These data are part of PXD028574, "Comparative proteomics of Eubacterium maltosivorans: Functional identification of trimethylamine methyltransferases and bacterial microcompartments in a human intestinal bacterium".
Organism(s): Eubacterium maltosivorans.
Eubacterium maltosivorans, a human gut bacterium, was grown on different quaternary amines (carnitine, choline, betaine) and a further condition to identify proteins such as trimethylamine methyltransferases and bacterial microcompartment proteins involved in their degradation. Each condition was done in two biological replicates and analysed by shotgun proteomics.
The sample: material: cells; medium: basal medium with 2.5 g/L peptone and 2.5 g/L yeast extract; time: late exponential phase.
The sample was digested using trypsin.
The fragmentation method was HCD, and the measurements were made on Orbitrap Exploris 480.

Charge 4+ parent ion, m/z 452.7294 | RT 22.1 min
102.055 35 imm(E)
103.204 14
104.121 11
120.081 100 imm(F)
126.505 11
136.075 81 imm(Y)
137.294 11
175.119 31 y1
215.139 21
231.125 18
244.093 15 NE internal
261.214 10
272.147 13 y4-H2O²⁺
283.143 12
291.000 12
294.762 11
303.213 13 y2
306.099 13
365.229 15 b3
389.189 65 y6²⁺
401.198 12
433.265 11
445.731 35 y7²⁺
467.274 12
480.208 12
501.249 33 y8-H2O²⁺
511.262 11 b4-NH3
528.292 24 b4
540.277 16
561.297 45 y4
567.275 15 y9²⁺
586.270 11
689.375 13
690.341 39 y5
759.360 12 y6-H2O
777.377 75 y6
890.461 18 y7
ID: KHVYFNELSEEEKR
Probability correct: 99%
Error: -0.9 ppm
Intensity explained: 75%
Bond coverage: 9 of 13
Source protein: FAD/NAD(P)-binding oxidoreductase (CPZ25_007855, A0A4P9C7A4)
Location: 385-398
Organism: Eubacterium maltosivorans
Neutral mass: 1806.888 Da